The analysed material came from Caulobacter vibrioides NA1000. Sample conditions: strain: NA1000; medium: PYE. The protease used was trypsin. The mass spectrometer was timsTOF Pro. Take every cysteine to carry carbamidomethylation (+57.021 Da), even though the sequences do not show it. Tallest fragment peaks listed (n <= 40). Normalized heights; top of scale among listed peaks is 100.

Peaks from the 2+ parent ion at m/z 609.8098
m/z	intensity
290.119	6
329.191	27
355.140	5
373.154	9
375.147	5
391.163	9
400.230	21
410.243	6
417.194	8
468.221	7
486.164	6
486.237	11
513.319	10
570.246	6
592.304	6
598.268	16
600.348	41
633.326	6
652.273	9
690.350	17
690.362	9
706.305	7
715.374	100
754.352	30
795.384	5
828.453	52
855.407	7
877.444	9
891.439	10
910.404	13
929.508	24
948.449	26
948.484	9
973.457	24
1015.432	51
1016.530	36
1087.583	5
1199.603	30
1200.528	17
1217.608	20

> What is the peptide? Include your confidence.
1. MASTIDSIAPGR | very high, 99%

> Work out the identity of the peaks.
290.119 b3, 329.191 y3, 373.154 b4-H2O, 391.163 b4, 400.230 y4, 486.237 b5-H2O, 513.319 y5, 600.348 y6, 706.305 b7, 715.374 y7, 828.453 y8, 929.508 y9, 1016.530 y10, 1087.583 y11
Looks chimeric with: TTCTGVEM[Oxidation]FR, 2+, precursor 609.27. Ions: 598.268 y4, 754.352 y6, 855.407 y7, 1015.432 y8